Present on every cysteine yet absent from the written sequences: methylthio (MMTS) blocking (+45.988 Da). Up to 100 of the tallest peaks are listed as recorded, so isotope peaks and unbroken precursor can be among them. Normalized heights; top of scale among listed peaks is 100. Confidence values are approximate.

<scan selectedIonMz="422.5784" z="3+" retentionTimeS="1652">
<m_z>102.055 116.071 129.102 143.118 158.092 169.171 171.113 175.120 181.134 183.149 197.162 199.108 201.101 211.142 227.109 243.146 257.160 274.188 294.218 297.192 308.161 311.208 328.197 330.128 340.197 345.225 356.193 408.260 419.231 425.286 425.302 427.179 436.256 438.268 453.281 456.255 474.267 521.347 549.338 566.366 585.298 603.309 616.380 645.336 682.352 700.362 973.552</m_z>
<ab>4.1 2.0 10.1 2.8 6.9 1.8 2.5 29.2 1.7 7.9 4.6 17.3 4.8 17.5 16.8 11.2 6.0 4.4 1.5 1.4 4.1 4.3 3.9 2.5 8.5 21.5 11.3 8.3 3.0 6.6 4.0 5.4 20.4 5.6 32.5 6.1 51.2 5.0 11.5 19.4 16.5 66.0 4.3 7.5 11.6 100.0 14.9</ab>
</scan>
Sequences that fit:
#1 KNPLLPEEAVR (prob. 99%)
Mods: none | Formula: C56H96N16O17 | Theoretical neutral mass: 1264.7139 Da | Error: -0.4 ppm | Share of listed intensity explained: 79% | Neutral mass: 1264.713 Da | Residues whose order the peaks leave open: K1-N2
Fragment assignments: {"175.12": "y1", "274.19": "y2", "345.23": "y3", "474.27": "y4", "603.31": "y5", "700.36": "y6", "243.15": "b2", "340.20": "b3", "453.28": "b4", "566.37": "b5", "158.09": "y1-17", "257.16": "y2-17", "328.20": "y3-17", "456.26": "y4-18", "585.30": "y5-18", "682.35": "y6-18", "436.26": "b4-17", "549.34": "b5-17", "425.29": "a4", "143.12": "internal-AV-28", "171.11": "internal-AV", "183.15": "internal-PL-28", "211.14": "internal-PL", "330.13": "internal-EEA", "427.18": "internal-PEEA", "438.27": "internal-NPLL", "102.06": "imm E"}

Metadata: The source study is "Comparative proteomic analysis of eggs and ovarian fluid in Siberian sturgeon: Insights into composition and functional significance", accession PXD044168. Derived from Acipenser baerii. Enzyme used for proteolysis: trypsin. Instrument for these spectra: Orbitrap Exploris 480.